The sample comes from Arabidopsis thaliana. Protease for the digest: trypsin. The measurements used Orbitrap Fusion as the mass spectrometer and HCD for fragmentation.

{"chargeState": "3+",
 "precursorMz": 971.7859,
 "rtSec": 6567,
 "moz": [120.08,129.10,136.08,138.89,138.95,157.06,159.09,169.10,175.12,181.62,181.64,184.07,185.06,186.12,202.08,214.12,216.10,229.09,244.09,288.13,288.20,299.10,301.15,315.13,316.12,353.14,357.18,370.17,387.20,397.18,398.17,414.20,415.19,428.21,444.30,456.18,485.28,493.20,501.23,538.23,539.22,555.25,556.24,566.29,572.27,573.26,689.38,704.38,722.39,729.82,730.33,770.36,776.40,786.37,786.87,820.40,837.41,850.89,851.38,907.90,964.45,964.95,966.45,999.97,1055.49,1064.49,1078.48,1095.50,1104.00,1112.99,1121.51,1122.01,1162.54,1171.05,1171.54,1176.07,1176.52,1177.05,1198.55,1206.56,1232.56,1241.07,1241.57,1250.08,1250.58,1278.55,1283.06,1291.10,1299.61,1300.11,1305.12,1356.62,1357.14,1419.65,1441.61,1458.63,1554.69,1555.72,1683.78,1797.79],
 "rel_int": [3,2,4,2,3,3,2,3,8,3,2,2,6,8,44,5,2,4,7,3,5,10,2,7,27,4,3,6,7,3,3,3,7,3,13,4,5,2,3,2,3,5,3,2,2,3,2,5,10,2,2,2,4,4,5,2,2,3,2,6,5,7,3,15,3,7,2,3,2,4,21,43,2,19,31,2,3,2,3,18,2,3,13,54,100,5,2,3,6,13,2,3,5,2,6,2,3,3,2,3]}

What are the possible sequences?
{"SNNVSAVNEALNEIYAEEEDYDRLR": 0.99}

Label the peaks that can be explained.
175.12: y1, 288.20: y2, 444.30: y3, 722.39: y5, 837.41: y6, 966.45: y7, 1095.50: y8, 1458.63: y11, 729.82: y11(2+), 850.89: y13(2+), 907.90: y14(2+), 964.45: y15(2+), 999.97: y16(2+), 1064.49: y17(2+), 1121.51: y18(2+), 1171.05: y19(2+), 1206.56: y20(2+), 1250.08: y21(2+), 1299.61: y22(2+), 1356.62: y23(2+), 202.08: b2, 316.12: b3, 415.19: b4, 573.26: b6, 786.37: b8, 704.38: y5-H2O, 820.40: y6-NH3, 1078.48: y8-NH3, 1278.55: y10-NH3, 1441.61: y11-NH3, 1554.69: y12-NH3, 1683.78: y13-NH3, 1797.79: y14-NH3, 1055.49: y17-H2O(2+), 1112.99: y18-NH3(2+), 1162.54: y19-NH3(2+), 1241.07: y21-H2O(2+), 1241.57: y21-NH3(2+), 1291.10: y22-NH3(2+), 184.07: b2-H2O, 185.06: b2-NH3, 299.10: b3-NH3, 397.18: b4-H2O, 398.17: b4-NH3, 555.25: b6-H2O, 556.24: b6-NH3, 288.13: a3, 387.20: a4, 186.12: int(NV-CO), 214.12: int(NV), 216.10: int(NE-CO), 229.09: int(NN), 244.09: int(NE), 301.15: int(NVS), 315.13: int(NEA), 357.18: int(LNE), 414.20: int(AVNE), 428.21: int(NEAL), 136.08: imm. Y, 1122.01: y18(2+) isotope, 1171.54: y19(2+) isotope, 1250.58: y21(2+) isotope, 1300.11: y22(2+) isotope